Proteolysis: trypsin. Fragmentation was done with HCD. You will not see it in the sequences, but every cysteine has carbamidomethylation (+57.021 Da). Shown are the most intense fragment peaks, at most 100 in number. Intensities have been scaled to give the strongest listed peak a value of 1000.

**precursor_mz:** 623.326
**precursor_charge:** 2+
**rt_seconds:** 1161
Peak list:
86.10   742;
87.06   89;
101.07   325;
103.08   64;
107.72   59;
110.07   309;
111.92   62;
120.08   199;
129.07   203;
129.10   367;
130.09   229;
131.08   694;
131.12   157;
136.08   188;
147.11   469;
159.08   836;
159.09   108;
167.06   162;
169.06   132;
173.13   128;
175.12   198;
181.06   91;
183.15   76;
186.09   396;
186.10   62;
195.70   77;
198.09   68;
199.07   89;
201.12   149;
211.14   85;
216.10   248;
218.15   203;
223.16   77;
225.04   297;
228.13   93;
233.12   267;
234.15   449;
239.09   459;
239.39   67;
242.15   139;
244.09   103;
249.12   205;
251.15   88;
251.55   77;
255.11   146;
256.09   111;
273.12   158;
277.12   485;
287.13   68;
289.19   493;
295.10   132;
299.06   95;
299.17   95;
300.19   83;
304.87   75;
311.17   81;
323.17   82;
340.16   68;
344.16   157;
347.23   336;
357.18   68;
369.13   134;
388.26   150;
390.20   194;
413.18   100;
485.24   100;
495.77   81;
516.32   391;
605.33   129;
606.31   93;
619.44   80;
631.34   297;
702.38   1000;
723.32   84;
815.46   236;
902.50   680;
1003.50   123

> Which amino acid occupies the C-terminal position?
That is lysine (K).

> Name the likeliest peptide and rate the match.
SAGQSIADGAVAAK
P(correct): 0.99

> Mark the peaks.
147.11 (y(1)); 218.15 (y(2)); 289.19 (y(3)); 388.26 (y(4)); 516.32 (y(6)); 631.34 (y(7)); 702.38 (y(8)); 815.46 (y(9)); 902.50 (y(10)); 159.08 (b(2)); 216.10 (b(3)); 344.16 (b(4)); 129.10 (y(1)-H2O); 130.09 (y(1)-NH3); 201.12 (y(2)-NH3); 198.09 (b(3)-H2O); 131.08 (a(2)); 129.07 (int. AG); 186.09 (int. GQ); 228.13 (int. GAV); 242.15 (int. AVA); 244.09 (int. ADG); 255.11 (int. GQS-H2O); 273.12 (int. GQS); 299.17 (int. GAVA); 357.18 (int. IADG); 86.10 (imm. L/I); 101.07 (imm. Q)

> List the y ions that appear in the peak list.
y1, y2, y3, y4, y6, y7, y8, y9 and y10.